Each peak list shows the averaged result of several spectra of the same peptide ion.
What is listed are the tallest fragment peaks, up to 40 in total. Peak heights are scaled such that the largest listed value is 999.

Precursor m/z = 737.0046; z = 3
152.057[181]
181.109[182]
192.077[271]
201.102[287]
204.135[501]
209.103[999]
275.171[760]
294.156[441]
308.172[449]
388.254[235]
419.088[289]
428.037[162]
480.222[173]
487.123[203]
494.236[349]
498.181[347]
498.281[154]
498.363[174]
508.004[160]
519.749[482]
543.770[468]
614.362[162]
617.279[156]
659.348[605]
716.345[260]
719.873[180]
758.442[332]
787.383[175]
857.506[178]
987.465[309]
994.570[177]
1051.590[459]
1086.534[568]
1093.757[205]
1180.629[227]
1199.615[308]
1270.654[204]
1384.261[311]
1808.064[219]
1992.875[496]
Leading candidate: GVHEGHVAAEVIAGKKH[Phospho]Y[Phospho]F [0.99]
Chemical formula: C94H143N27O31P2
Theoretical neutral mass: 2207.9919 Da
Protein match: Dihydrolipoyl dehydrogenase (lpdA, P0A9P0)
Residues: 324-342
Taxon: Escherichia coli
Assignments: [(1086.534, "b11"), (543.770, "b11 2+"), (308.172, "internal HVA"), (294.156, "b3"), (494.236, "b10 2+"), (987.465, "b10"), (1199.615, "b12"), (716.345, "b7"), (1270.654, "b13"), (719.873, "b15-NH3 2+"), (787.383, "b8"), (480.222, "b5"), (617.279, "b6")]

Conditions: Organism of origin: Escherichia coli. Peptide fragmentation: HCD.